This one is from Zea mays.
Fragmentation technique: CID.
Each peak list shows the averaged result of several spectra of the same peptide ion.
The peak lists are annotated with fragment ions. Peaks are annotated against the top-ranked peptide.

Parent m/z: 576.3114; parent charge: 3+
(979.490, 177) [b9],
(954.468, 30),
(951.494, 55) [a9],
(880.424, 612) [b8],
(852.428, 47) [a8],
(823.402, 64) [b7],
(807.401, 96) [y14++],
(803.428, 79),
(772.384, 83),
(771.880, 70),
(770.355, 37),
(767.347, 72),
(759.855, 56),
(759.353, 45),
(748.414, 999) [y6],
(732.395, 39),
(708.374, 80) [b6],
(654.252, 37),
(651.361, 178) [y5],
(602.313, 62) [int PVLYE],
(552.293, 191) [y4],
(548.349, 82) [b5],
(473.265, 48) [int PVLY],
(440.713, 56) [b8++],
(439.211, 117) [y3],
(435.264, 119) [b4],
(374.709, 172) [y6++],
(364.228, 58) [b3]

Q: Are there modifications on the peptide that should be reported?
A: Yes. To be listed: carbamidomethylation on C6.

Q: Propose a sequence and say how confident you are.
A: {"LIHALC(+57.02)DGVPVLYEK": 0.99}